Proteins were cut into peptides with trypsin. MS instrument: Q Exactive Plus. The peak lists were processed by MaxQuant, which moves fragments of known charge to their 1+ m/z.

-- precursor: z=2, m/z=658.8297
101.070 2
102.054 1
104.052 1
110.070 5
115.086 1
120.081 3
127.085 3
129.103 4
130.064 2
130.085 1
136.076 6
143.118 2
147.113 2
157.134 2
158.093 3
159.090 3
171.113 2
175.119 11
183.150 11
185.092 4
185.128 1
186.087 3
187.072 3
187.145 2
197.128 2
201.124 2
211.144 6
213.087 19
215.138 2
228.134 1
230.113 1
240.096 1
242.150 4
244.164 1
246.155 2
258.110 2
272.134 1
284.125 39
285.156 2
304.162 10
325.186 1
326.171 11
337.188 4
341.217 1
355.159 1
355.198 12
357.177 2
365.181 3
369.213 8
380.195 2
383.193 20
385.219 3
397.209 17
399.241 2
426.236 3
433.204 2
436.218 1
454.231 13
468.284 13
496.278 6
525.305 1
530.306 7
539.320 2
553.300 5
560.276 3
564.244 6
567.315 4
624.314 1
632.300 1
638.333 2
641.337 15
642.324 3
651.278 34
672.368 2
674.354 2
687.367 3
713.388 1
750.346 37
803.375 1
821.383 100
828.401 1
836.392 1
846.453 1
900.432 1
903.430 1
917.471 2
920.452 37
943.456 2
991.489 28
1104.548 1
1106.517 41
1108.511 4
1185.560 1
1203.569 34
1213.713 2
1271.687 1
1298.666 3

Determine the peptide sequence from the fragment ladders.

The precursor m/z of 658.8297 at charge 2+ translates to a neutral mass of 1315.645 Da.

We read the y series from the C-terminus, starting from water plus a proton (19.018):
y1 175.119: +156.101 = R
y2 304.162: +129.043 = E
y3 433.204: +129.042 = E
y4 564.244: +131.040 = M
y5 651.278: +87.034 = S
y6 750.346: +99.068 = V
y7 821.383: +71.037 = A
y8 920.452: +99.069 = V
y9 991.489: +71.037 = A
y10 1106.517: +115.028 = D
y11 1203.569: +97.052 = P
What is left from the last y ion to MH+: 113.08 = L/I

b ladder from the N-terminus, baseline proton = 1.007:
b2 211.144: +210.137 = tentatively L/I + P, order unknown
b3 326.171: +115.027 = D
b4 397.209: +71.038 = A
b5 496.278: +99.069 = V
b6 567.315: +71.037 = A

For the matched peptide, LPDAVAVSMEER, the calculated mass is 1315.644 Da. The masses do not tell L from I, so that choice is not read from the ladders.

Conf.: 0.99
Ion assignments: 175.119 -> y1; 304.162 -> y2; 433.204 -> y3; 564.244 -> y4; 651.278 -> y5; 750.346 -> y6; 821.383 -> y7; 920.452 -> y8; 991.489 -> y9; 1106.517 -> y10; 1203.569 -> y11; 211.144 -> b2; 326.171 -> b3; 397.209 -> b4; 496.278 -> b5; 567.315 -> b6; 158.093 -> y1-17; 803.375 -> y7-18; 903.430 -> y8-17; 1185.560 -> y11-18; 183.150 -> a2; 369.213 -> a4; 468.284 -> a5; 539.320 -> a6; 143.118 -> int AV-28; 171.113 -> int AV; 185.092 -> int PD-28; 187.072 -> int DA; 213.087 -> int PD; 242.150 -> int AVA; 284.125 -> int PDA; 341.217 -> int AVAV; 357.177 -> int DAVA; 383.193 -> int PDAV; 454.231 -> int PDAVA; 553.300 -> int PDAVAV; 102.054 -> imm(E); 104.052 -> imm(M)